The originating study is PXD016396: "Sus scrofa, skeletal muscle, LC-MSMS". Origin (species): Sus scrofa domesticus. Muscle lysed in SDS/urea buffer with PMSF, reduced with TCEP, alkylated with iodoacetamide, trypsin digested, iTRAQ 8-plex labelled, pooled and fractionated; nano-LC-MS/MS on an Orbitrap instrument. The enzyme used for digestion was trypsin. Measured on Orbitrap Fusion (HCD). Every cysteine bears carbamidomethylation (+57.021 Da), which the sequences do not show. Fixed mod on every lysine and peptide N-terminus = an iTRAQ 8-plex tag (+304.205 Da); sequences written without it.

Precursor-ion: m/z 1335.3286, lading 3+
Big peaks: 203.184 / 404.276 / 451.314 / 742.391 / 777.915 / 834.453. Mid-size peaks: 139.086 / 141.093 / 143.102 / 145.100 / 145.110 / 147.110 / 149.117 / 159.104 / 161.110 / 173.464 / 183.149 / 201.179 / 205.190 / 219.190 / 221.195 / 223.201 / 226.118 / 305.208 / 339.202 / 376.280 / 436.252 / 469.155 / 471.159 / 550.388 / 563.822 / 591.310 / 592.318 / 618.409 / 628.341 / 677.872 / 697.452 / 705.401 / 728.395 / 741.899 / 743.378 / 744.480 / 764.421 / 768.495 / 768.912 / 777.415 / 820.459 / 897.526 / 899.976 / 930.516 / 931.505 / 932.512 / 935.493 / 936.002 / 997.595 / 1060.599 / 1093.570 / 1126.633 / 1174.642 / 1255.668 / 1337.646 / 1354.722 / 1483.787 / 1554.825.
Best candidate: MKEEEVEALMAGQEDSNGCINYEAFVK, high, 99%
PTMs: only the fixed ones; Molecular formula: C151[13C]21H275N42[15N]3O57S3; Calculated mass: 4002.9781 Da; Error: -3.5 ppm; Matched intensity: 50%; Cleavages seen: 17 of 26; Precursor neutral mass: 4002.964 Da
Annotated peaks:
436.25: b1
451.31: y1
550.39: y2
563.82: b4++
628.34: b5++
677.87: b6++
697.45: y3
742.39: b7++
768.50: y4
768.91: b8-H2O++
777.92: b8++
834.45: b9++
897.53: y5
899.98: b10++
935.49: b11++
936.00: b11++ M+1
997.60: b3
1060.60: y6
1126.63: b4
1174.64: y7
1255.67: b5
1483.79: b7
1554.83: b8